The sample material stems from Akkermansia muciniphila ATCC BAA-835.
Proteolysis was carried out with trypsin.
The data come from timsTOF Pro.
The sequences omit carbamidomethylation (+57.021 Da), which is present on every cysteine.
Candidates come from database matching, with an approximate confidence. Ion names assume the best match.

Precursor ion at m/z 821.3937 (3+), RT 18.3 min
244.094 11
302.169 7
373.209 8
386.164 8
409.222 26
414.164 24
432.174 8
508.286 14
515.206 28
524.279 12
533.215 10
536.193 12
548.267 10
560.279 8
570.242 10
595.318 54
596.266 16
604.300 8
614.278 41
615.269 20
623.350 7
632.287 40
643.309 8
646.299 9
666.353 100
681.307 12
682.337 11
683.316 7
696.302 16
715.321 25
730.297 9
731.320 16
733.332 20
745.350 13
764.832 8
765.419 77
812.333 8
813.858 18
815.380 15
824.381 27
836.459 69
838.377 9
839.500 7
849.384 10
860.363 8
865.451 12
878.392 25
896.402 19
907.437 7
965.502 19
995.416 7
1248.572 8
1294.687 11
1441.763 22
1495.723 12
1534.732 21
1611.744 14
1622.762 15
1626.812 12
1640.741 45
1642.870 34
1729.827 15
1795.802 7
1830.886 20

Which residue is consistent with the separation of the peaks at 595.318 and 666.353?
Observed 71.035, residue mass 71.037, matched to alanine (A).

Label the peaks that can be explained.
244.094: int. DQ
302.169: int. TTV
386.164: int. ANEA
409.222: y3
414.164: b4-18
432.174: b4
508.286: y4
515.206: b5-18
533.215: b5
595.318: y5
614.278: b6-18
615.269: b6-17
632.287: b6
666.353: y6
715.321: b7-18
733.332: b7
765.419: y7
815.380: precursor-18(3+)
836.459: y8
878.392: b8-18
896.402: b8
907.437: y17-17(2+)
965.502: y9
1248.572: y12-17
1729.827: y16
1830.886: y17

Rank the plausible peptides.
SDQTTVTYSTIDANEAVASVAYR
Conf.: 99%

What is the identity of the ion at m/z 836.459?
For m/z 836.459, the assignment is y8: the last 8 residues (AVASVAYR), charge 1+.

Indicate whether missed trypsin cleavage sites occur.
It has none.